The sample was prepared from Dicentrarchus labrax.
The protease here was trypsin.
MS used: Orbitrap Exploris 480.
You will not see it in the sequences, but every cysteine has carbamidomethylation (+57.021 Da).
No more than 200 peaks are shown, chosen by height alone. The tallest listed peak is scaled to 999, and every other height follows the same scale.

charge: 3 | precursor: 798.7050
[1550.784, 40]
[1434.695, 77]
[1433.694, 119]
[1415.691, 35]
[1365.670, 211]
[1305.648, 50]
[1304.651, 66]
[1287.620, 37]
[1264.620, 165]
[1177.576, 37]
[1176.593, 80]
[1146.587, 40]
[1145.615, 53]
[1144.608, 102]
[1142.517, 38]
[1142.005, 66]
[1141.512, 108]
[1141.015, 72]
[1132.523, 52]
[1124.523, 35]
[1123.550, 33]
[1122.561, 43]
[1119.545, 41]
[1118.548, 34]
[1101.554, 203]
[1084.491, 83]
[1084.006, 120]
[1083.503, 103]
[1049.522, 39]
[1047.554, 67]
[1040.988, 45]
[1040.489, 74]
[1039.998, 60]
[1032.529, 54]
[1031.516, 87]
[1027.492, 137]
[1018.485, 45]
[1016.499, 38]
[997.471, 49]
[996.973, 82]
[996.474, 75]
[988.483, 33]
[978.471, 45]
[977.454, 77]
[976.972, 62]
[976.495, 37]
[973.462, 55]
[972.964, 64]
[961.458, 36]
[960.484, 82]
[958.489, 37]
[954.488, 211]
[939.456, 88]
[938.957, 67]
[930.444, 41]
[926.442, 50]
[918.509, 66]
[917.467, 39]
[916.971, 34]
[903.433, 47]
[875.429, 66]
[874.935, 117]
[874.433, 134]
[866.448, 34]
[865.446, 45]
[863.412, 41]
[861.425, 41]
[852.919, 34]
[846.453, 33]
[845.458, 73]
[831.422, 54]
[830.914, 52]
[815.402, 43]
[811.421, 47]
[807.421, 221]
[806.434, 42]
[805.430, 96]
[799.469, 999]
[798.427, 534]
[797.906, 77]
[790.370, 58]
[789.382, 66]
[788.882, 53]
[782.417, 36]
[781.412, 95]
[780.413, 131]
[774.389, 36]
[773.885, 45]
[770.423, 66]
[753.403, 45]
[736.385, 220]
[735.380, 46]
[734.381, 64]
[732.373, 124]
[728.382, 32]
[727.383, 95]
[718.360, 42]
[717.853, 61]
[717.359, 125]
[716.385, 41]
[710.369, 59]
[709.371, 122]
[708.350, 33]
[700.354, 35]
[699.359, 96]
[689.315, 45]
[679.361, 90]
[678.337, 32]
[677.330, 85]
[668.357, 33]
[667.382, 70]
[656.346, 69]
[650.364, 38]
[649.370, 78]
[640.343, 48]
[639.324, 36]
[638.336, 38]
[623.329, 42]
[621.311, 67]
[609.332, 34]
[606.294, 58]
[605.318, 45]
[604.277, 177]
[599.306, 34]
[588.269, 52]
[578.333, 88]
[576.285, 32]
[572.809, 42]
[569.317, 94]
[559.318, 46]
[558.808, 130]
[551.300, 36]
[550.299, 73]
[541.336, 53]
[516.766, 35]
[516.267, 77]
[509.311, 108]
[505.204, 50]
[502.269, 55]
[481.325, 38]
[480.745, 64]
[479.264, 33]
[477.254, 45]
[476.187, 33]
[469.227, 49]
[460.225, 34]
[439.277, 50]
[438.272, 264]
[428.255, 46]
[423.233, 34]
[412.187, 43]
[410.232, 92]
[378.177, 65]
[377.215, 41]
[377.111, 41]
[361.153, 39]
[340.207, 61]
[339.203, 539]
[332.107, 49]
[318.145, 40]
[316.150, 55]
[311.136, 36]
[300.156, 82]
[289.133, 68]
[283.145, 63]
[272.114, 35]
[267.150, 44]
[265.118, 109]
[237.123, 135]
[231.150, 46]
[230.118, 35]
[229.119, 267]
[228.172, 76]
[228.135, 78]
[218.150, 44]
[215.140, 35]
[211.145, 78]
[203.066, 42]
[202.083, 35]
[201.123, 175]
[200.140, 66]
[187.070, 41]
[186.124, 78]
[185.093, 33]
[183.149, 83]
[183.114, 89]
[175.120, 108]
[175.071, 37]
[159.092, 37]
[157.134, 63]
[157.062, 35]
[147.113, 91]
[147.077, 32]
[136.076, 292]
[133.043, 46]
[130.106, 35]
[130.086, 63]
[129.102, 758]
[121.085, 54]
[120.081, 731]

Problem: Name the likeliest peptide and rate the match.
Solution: IDSSDESNIEQEEIKAEVCAK (99%)

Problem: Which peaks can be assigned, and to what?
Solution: y1 = 147.11; y2 = 218.15; y3 = 378.18; y4 = 477.25; y5 = 606.29; y6 = 677.33; y7 = 805.43; y8 = 918.51; y9 = 1047.55; y10 = 1176.59; y11 = 1304.65; y12 = 1433.69; y12^2 = 717.36; y13^2 = 773.89; y14^2 = 830.91; y15^2 = 874.43; y16^2 = 938.96; y17^2 = 996.47; y19^2 = 1083.50; y20^2 = 1141.02; b2 = 229.12; b3 = 316.15; y1-H2O = 129.10; y1-NH3 = 130.09; y2-H2O = 200.14; y3-NH3 = 361.15; y4-NH3 = 460.23; y11-NH3 = 1287.62; y12-H2O = 1415.69; y12-H2O^2 = 708.35; y16-NH3^2 = 930.44; a2 = 201.12; Imm-C(cam) = 133.04; y1-H2O isotope = 130.11; y6 isotope = 678.34; y13^2 isotope = 774.39; y7 isotope = 806.43; y14^2 isotope = 831.42; y15^2 isotope = 874.94; y16^2 isotope = 939.46; y17^2 isotope = 996.97; y17^2 2nd isotope = 997.47; y19^2 isotope = 1084.01; y20^2 isotope = 1141.51; y20^2 2nd isotope = 1142.01; y11 isotope = 1305.65; y12 isotope = 1434.70

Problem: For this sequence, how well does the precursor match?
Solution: The theoretical m/z is 798.7041, which gives an error of +1.2 ppm.

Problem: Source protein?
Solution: Alpha-2-macroglobulin (LOC127362163, A0A8P4KEH9), residues 230 to 250 (shared; other genes: 11).

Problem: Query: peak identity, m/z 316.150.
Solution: That's b3 at m/z 316.150, in other words the first 3 residues (IDS), charge 1+.